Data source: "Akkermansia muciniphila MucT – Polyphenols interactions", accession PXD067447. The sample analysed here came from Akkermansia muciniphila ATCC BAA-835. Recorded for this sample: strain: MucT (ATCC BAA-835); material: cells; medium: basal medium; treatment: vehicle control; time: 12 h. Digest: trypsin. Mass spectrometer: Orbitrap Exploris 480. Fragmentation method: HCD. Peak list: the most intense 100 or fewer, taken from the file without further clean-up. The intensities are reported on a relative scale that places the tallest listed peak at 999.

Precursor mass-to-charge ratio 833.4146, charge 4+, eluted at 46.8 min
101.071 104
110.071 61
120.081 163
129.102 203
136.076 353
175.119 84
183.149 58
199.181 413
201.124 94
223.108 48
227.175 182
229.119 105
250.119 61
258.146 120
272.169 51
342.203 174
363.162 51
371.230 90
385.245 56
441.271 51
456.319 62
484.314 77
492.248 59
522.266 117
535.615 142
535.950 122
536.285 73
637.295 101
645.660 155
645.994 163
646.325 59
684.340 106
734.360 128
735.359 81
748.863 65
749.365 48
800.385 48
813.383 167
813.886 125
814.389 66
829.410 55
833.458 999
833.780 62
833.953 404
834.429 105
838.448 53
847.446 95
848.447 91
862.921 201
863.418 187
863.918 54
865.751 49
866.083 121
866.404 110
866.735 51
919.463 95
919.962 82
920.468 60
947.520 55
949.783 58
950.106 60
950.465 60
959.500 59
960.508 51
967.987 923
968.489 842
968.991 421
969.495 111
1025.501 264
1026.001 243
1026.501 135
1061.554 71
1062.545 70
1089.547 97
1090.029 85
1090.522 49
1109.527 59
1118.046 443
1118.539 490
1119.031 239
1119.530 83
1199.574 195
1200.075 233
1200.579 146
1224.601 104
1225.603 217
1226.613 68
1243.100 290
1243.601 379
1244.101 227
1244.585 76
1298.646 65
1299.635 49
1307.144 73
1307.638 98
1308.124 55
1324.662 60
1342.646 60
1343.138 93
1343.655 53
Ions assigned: 175.12 [y1 +R]; 522.27 [y4 +FAE]; 637.30 [y5 +D]; 684.34 [y11++]; 748.86 [y12++ +E]; 813.38 [y13++ +E]; 862.92 [y14++ +V]; 919.46 [y15++ +L]; 967.99 [y16++ +P]; 645.66 [y16+++]; 1025.50 [y17++ +D]; 1118.05 [y19++ +GQ]; 1199.57 [y20++ +Y]; 1243.10 [y21++ +S]; 1342.65 [y23++ +AQ]; 949.78 [y24+++ +Y]; 227.18 [b2 +LI]; 385.25 [b4 +TG]; 484.31 [b5 +V]; 1109.53 [y19-NH3++]; 199.18 [a2]; 456.32 [a5]; 201.12 [int(VE-CO)]; 229.12 [int(VE)]; 258.15 [int(TGV)]; 342.20 [int(LVE)]; 371.23 [int(ITGV)]; 101.07 [imm. Q]; 120.08 [imm. F]; 136.08 [imm. Y]; 645.99 [y16+++ iso1]; 646.33 [y16+++ iso2]; 749.37 [y12++ iso1]; 813.89 [y13++ iso1]; 814.39 [y13++ iso2]; 863.42 [y14++ iso1]; 863.92 [y14++ iso2]; 919.96 [y15++ iso1]; 920.47 [y15++ iso2]; 968.49 [y16++ iso1]; 968.99 [y16++ iso2]; 969.50 [y16++ iso3]; 1026.00 [y17++ iso1]; 1026.50 [y17++ iso2]; 1118.54 [y19++ iso1]; 1200.08 [y20++ iso1]; 1200.58 [y20++ iso2]; 1243.60 [y21++ iso1]; 1244.10 [y21++ iso2]; 1343.14 [y23++ iso1]
Putative IDs:
#1 LITGVYAQSYGQDPLVEEVRKMTDDFAER [99%]
Formula: C146H228N38O49S
Calculated mass: 3329.6238 Da
Precursor mass error: +1.6 ppm
Share of listed intensity explained: 64%
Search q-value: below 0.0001
Source protein: methylmalonyl-CoA mutase (Amuc_1983, B2UNS8)
Organism: Akkermansia muciniphila